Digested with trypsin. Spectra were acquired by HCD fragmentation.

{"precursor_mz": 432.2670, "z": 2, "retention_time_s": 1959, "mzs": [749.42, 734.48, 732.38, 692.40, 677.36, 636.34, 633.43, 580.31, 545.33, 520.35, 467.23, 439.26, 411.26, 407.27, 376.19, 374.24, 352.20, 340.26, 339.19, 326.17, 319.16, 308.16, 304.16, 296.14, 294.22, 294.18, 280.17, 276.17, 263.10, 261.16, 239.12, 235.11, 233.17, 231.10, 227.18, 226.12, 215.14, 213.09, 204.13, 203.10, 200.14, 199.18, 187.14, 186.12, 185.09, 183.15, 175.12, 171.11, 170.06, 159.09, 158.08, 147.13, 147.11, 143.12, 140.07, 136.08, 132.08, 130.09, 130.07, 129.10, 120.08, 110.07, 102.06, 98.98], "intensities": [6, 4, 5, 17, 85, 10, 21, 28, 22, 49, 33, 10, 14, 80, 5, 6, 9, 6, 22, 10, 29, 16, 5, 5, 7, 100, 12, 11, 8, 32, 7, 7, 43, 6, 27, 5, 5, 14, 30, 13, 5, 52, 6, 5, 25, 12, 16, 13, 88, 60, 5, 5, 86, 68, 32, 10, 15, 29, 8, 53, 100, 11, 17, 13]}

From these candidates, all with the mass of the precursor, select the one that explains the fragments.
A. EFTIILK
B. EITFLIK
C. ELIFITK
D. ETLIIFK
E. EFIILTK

Candidate D. Compare the matched b and y ions: 2 for A, 3 for B, 2 for C, 7 for D and 2 for E.

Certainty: 0.99
Identified fragments: a1 102.06 | imm(F) 120.08 | y1-18 129.10 | y1-17 130.09 | y1 147.11 | a2 203.10 | b2-18 213.09 | b2 231.10 | y2-18 276.17 | y2 294.18 | b3-18 326.17 | int. LII 340.26 | int. IIF 374.24 | y3 407.27 | b4-18 439.26 | y4 520.35 | y5 633.43 | y6 734.48